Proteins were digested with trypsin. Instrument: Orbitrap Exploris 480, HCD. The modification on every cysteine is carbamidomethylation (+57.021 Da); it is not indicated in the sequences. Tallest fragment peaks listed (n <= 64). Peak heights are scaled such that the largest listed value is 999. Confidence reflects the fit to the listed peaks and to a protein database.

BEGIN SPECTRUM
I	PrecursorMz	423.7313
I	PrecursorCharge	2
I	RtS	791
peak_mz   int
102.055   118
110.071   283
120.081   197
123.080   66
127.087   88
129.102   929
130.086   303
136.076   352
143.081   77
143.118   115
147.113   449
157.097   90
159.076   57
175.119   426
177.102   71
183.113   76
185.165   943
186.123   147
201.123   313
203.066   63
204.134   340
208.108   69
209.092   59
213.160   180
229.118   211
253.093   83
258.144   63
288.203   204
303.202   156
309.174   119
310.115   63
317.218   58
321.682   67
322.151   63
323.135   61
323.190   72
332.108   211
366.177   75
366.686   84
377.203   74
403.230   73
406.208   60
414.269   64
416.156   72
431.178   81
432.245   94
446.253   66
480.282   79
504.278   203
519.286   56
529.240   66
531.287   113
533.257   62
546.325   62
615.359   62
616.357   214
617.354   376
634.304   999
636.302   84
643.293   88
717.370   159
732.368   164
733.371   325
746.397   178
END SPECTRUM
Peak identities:
- y1, 147.113
- y2, 204.134
- y3, 303.202
- y4, 432.245
- y6, 634.304
- y7, 733.371
- b2, 213.160
- y1-H2O, 129.102
- y1-NH3, 130.086
- y2-H2O, 186.123
- a2, 185.165
- int SDE, 332.108
- int VSDE, 431.178
- imm E, 102.055
Rank 1: LVSDEVGK
Estimated confidence: confident, 98%
Chemical formula: C36H63N9O14 | Calculated mass: 845.4494 Da | Error: -1.7 ppm | Share of listed intensity explained: 47% | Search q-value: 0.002 | Measured neutral mass: 845.448 Da
Another precursor seems to contribute: IDHYLGK/2 at m/z 423.23, with b2 229.118, y3 317.218, b3 366.177, y4 480.282, b4 529.240, y6 732.368